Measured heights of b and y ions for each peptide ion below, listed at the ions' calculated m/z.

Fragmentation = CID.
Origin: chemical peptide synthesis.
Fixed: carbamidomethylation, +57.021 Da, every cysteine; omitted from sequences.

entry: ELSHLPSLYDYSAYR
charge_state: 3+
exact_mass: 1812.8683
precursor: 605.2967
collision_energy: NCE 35
> m/z:175.119 h:1.00 ion:y1
> m/z:243.134 h:1.00 ion:b2
> m/z:248.629 h:1.00 ion:y4^2
> m/z:330.166 h:13.00 ion:b3
> m/z:338.182 h:22.00 ion:y2
> m/z:339.184 h:5.00 ion:b6^2
> m/z:382.701 h:1.00 ion:b7^2
> m/z:387.674 h:4.00 ion:y6^2
> m/z:409.219 h:39.99 ion:y3
> m/z:439.243 h:16.00 ion:b8^2
> m/z:469.206 h:35.01 ion:y7^2
> m/z:496.251 h:100.00 ion:y4
> m/z:520.774 h:25.00 ion:b9^2
> m/z:525.748 h:6.00 ion:y8^2
> m/z:569.264 h:7.00 ion:y9^2
> m/z:578.288 h:50.98 ion:b10^2
> m/z:580.309 h:5.00 ion:b5
> m/z:617.791 h:7.00 ion:y10^2
> m/z:659.315 h:87.99 ion:y5
> m/z:703.335 h:30.00 ion:b12^2
> m/z:738.854 h:8.00 ion:b13^2
> m/z:764.394 h:8.00 ion:b7
> m/z:774.342 h:79.98 ion:y6
> m/z:786.378 h:9.00 ion:y13^2
> m/z:820.386 h:4.00 ion:b14^2
> m/z:842.920 h:3.00 ion:y14^2
> m/z:877.478 h:30.00 ion:b8
> m/z:937.405 h:27.00 ion:y7
> m/z:1040.541 h:6.00 ion:b9
> m/z:1137.521 h:14.00 ion:y9
> m/z:1155.568 h:8.00 ion:b10
//

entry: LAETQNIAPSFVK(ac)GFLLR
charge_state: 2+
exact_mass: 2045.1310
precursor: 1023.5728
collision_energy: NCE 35
> m/z:401.287 h:3.00 ion:y3
> m/z:543.277 h:2.00 ion:b5
> m/z:548.355 h:1.00 ion:y4
> m/z:605.377 h:8.00 ion:y5
> m/z:638.874 h:1.00 ion:y11^2
> m/z:657.320 h:3.00 ion:b6
> m/z:695.416 h:1.00 ion:y12^2
> m/z:752.438 h:8.00 ion:y13^2
> m/z:770.404 h:14.00 ion:b7
> m/z:775.482 h:8.00 ion:y6
> m/z:816.467 h:1.00 ion:y14^2
> m/z:823.433 h:8.00 ion:b15^2
> m/z:841.441 h:20.00 ion:b8
> m/z:866.991 h:2.00 ion:y15^2
> m/z:874.551 h:4.00 ion:y7
> m/z:931.512 h:2.00 ion:y16^2
> m/z:1108.651 h:2.00 ion:y9
> m/z:1172.595 h:2.00 ion:b11
> m/z:1205.704 h:100.00 ion:y10
> m/z:1271.663 h:4.00 ion:b12
> m/z:1276.741 h:79.98 ion:y11
> m/z:1389.825 h:8.00 ion:y12
> m/z:1441.769 h:4.00 ion:b13
> m/z:1503.868 h:7.00 ion:y13
> m/z:1645.858 h:3.00 ion:b15
> m/z:1758.943 h:1.00 ion:b16
> m/z:1872.027 h:2.00 ion:b17
//

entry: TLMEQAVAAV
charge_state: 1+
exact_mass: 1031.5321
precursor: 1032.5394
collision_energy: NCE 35
> m/z:475.222 h:1.00 ion:b4
> m/z:558.325 h:2.00 ion:y6
> m/z:603.281 h:3.00 ion:b5
> m/z:674.318 h:9.00 ion:b6
> m/z:773.386 h:29.00 ion:b7
> m/z:844.423 h:43.99 ion:b8
> m/z:915.460 h:100.00 ion:b9
//

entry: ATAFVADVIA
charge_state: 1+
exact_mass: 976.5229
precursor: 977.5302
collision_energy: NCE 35
> m/z:488.271 h:2.00 ion:y5
> m/z:490.266 h:3.00 ion:b5
> m/z:561.303 h:2.00 ion:b6
> m/z:587.340 h:5.00 ion:y6
> m/z:676.330 h:6.00 ion:b7
> m/z:734.408 h:1.00 ion:y7
> m/z:775.398 h:73.00 ion:b8
> m/z:888.483 h:100.00 ion:b9
//

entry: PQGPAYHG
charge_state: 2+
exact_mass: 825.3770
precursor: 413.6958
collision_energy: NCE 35
> m/z:213.098 h:15.15 ion:y2
> m/z:224.103 h:2.02 ion:y4^2
> m/z:226.119 h:41.41 ion:b2
> m/z:272.629 h:3.03 ion:y5^2
> m/z:283.140 h:15.15 ion:b3
> m/z:301.140 h:8.08 ion:y6^2
> m/z:365.169 h:14.14 ion:y7^2
> m/z:376.162 h:83.84 ion:y3
> m/z:380.193 h:10.10 ion:b4
> m/z:447.199 h:5.05 ion:y4
> m/z:451.230 h:5.05 ion:b5
> m/z:544.251 h:14.14 ion:y5
> m/z:601.273 h:100.00 ion:y6
> m/z:614.293 h:26.27 ion:b6
> m/z:729.331 h:9.09 ion:y7
//

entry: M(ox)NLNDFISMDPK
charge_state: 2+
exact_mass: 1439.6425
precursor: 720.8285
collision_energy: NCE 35
> m/z:244.166 h:39.99 ion:y2
> m/z:262.086 h:18.75 ion:b2
> m/z:345.678 h:1.25 ion:y6^2
> m/z:359.193 h:21.25 ion:y3
> m/z:375.170 h:23.75 ion:b3
> m/z:476.726 h:6.25 ion:y8^2
> m/z:489.213 h:8.75 ion:b4
> m/z:490.233 h:13.75 ion:y4
> m/z:533.747 h:10.00 ion:y9^2
> m/z:577.265 h:100.00 ion:y5
> m/z:590.289 h:8.75 ion:y10^2
> m/z:604.240 h:27.49 ion:b5
> m/z:690.349 h:43.75 ion:y6
> m/z:751.308 h:12.50 ion:b6
> m/z:837.417 h:38.75 ion:y7
> m/z:864.392 h:37.50 ion:b7
> m/z:951.424 h:6.25 ion:b8
> m/z:952.444 h:36.25 ion:y8
> m/z:1066.487 h:95.02 ion:y9
> m/z:1082.464 h:12.50 ion:b9
> m/z:1179.571 h:37.50 ion:y10
> m/z:1197.491 h:81.25 ion:b10
> m/z:1293.614 h:2.50 ion:y11
> m/z:1294.544 h:2.50 ion:b11
//

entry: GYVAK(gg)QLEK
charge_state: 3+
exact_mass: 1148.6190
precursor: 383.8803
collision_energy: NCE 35
> m/z:147.113 h:2.00 ion:y1
> m/z:221.092 h:15.00 ion:b2
> m/z:276.155 h:3.00 ion:y2
> m/z:317.171 h:3.00 ion:b5^2
> m/z:320.160 h:7.00 ion:b3
> m/z:389.239 h:2.00 ion:y3
> m/z:415.740 h:36.01 ion:y6^2
> m/z:437.743 h:2.00 ion:b7^2
> m/z:465.274 h:100.00 ion:y7^2
> m/z:502.264 h:2.00 ion:b8^2
> m/z:517.298 h:5.00 ion:y4
//

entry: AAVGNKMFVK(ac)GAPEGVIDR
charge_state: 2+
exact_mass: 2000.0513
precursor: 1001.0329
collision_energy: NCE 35
> m/z:403.230 h:6.00 ion:y3
> m/z:413.214 h:2.00 ion:b5
> m/z:457.241 h:1.00 ion:y9^2
> m/z:459.747 h:1.00 ion:b9^2
> m/z:502.298 h:2.00 ion:y4
> m/z:541.309 h:7.00 ion:b6
> m/z:542.293 h:3.00 ion:y10^2
> m/z:559.320 h:24.00 ion:y5
> m/z:608.829 h:1.00 ion:b12^2
> m/z:657.355 h:2.00 ion:b13^2
> m/z:665.362 h:1.00 ion:y12^2
> m/z:672.350 h:17.00 ion:b7
> m/z:688.362 h:3.00 ion:y6
> m/z:721.877 h:1.00 ion:b14^2
> m/z:730.882 h:2.00 ion:y13^2
> m/z:750.387 h:2.00 ion:b15^2
> m/z:785.415 h:100.00 ion:y7
> m/z:794.929 h:10.00 ion:y14^2
> m/z:799.922 h:2.00 ion:b16^2
> m/z:819.418 h:14.00 ion:b8
> m/z:851.951 h:4.00 ion:y15^2
> m/z:856.452 h:20.00 ion:y8
> m/z:880.462 h:18.99 ion:y16^2
> m/z:913.474 h:83.98 ion:y9
> m/z:913.977 h:22.00 ion:b18^2
> m/z:918.487 h:26.00 ion:b9
> m/z:929.996 h:25.00 ion:y17^2
> m/z:965.514 h:7.00 ion:y18^2
> m/z:1083.579 h:71.00 ion:y10
> m/z:1088.592 h:35.01 ion:b10
> m/z:1145.614 h:9.00 ion:b11
> m/z:1182.648 h:41.99 ion:y11
> m/z:1216.651 h:41.99 ion:b12
> m/z:1313.703 h:2.00 ion:b13
> m/z:1329.716 h:62.01 ion:y12
> m/z:1442.746 h:11.00 ion:b14
> m/z:1460.757 h:52.00 ion:y13
> m/z:1499.767 h:1.00 ion:b15
> m/z:1588.852 h:5.00 ion:y14
> m/z:1598.836 h:8.00 ion:b16
> m/z:1702.895 h:2.00 ion:y15
> m/z:1711.920 h:3.00 ion:b17
> m/z:1759.916 h:2.00 ion:y16
> m/z:1826.947 h:18.99 ion:b18
//

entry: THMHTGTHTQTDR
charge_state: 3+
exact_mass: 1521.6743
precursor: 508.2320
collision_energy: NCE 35
> m/z:175.119 h:5.00 ion:y1
> m/z:239.114 h:24.00 ion:b2
> m/z:370.154 h:20.00 ion:b3
> m/z:379.183 h:7.00 ion:y6^2
> m/z:391.194 h:3.00 ion:y3
> m/z:429.707 h:7.00 ion:y7^2
> m/z:452.198 h:8.00 ion:b8^2
> m/z:458.218 h:5.00 ion:y8^2
> m/z:502.722 h:83.01 ion:b9^2
> m/z:519.252 h:5.00 ion:y4
> m/z:566.751 h:3.00 ion:b10^2
> m/z:577.271 h:22.00 ion:y10^2
> m/z:608.261 h:2.00 ion:b5
> m/z:620.300 h:18.01 ion:y5
> m/z:642.791 h:100.00 ion:y11^2
> m/z:665.282 h:6.00 ion:b6
> m/z:674.789 h:16.00 ion:b12^2
> m/z:757.359 h:2.00 ion:y6
> m/z:766.330 h:2.00 ion:b7
> m/z:903.389 h:1.00 ion:b8
> m/z:915.428 h:2.00 ion:y8
> m/z:1016.476 h:3.00 ion:y9
//

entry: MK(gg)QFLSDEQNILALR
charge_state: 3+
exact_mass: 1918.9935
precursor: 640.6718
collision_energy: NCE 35
> m/z:288.203 h:14.00 ion:y2
> m/z:350.229 h:2.00 ion:y6^2
> m/z:359.240 h:45.00 ion:y3
> m/z:374.186 h:6.00 ion:b2
> m/z:381.702 h:2.00 ion:b5^2
> m/z:414.259 h:6.00 ion:y7^2
> m/z:425.218 h:2.00 ion:b6^2
> m/z:472.324 h:100.00 ion:y4
> m/z:478.780 h:3.00 ion:y8^2
> m/z:482.731 h:4.00 ion:b7^2
> m/z:502.244 h:7.00 ion:b3
> m/z:536.293 h:6.00 ion:y9^2
> m/z:547.253 h:16.00 ion:b8^2
> m/z:579.809 h:18.01 ion:y10^2
> m/z:585.408 h:20.00 ion:y5
> m/z:611.282 h:22.00 ion:b9^2
> m/z:649.313 h:4.00 ion:b4
> m/z:668.304 h:13.00 ion:b10^2
> m/z:699.451 h:25.00 ion:y6
> m/z:709.886 h:4.00 ion:y12^2
> m/z:724.846 h:79.98 ion:b11^2
> m/z:762.397 h:21.00 ion:b5
> m/z:773.915 h:6.00 ion:y13^2
> m/z:781.388 h:38.99 ion:b12^2
> m/z:816.906 h:13.00 ion:b13^2
> m/z:827.510 h:12.00 ion:y7
> m/z:849.429 h:7.00 ion:b6
> m/z:873.448 h:16.00 ion:b14^2
> m/z:956.552 h:3.00 ion:y8
> m/z:964.456 h:4.00 ion:b7
> m/z:1071.579 h:2.00 ion:y9
> m/z:1093.498 h:4.00 ion:b8
> m/z:1158.611 h:2.00 ion:y10
> m/z:1221.557 h:2.00 ion:b9
//